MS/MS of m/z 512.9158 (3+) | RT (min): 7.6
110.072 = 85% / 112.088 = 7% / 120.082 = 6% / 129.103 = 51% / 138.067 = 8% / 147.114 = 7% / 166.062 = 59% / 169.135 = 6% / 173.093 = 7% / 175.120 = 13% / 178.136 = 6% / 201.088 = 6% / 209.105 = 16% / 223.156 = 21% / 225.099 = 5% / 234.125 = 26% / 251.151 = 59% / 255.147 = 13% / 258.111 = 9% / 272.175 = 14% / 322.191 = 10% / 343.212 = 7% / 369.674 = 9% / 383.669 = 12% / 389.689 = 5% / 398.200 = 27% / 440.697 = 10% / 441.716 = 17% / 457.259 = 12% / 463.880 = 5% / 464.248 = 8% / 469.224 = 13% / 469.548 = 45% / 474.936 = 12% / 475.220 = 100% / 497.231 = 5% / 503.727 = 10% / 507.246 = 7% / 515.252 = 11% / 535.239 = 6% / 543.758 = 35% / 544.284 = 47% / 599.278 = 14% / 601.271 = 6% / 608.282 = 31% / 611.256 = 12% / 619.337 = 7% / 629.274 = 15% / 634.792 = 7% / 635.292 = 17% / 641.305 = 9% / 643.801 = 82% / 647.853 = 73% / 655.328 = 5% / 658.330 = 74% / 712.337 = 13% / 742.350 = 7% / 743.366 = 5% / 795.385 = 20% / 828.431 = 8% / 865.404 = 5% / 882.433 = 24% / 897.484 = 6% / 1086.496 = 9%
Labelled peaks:
y1+ +R 175.120
y2+ +P 272.175
y3+ +A 343.212
y4+ +N 457.259
y5+ +S 544.284
y6+ +N 658.330
y7+ +H 795.385
y7++ 398.200
y8+ +S 882.433
y8++ 441.716
y9++ +F 515.252
y10+ +G 1086.496
y10++ 543.758
y11++ +E 608.282
y12++ +A 643.801
y13++ +H 712.337
y13+++ 475.220
b2+ +IH 251.151
b3+ +A 322.191
b6+ +EGF 655.328
b7+ +S 742.350
b9++ +HN 497.231
y2-NH3+ 255.147
y6-NH3+ 641.305
y7-NH3++ 389.689
y8-NH3+ 865.404
y10-NH3++ 535.239
y11-H2O++ 599.278
y12-H2O++ 634.792
y12-NH3++ 635.292
a2+ 223.156
p-NH3+++ 507.246
internal-AE-CO 173.093
internal-AE 201.088
internal-HA 209.105
internal-SH 225.099
internal-AEG 258.111
immonium H 110.072
immonium R-NH3 112.088
immonium F 120.082
Peptide matches:
1) IHAEGFSHNSNAPR	0.99
Modifications: none
Formula: C65H97N23O21
Monoisotopic mass: 1535.7229 Da
Bond coverage: 13 of 13
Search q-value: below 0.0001
From protein: TetR/AcrR family transcriptional regulator (C3Y92_05160, A0A4P6HHQ8)
Residues the ladder does not order: none

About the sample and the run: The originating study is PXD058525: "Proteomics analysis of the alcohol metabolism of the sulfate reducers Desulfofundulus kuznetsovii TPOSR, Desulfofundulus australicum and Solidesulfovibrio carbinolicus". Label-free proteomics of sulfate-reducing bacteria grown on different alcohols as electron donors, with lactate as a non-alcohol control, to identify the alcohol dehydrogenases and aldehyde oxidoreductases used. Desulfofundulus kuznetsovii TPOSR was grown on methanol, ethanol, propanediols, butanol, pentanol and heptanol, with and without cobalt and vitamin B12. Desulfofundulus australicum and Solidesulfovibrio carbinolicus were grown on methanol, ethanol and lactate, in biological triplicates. Experimental condition: material: cells; genotype: wild type; treatment: electron donor: ethanol; dose: 20 mM; medium: sulfate basal medium with cobalt and vitamin B12; time: mid-exponential phase. Protein cleavage by trypsin. How were the spectra acquired? On Orbitrap Exploris 480, using HCD.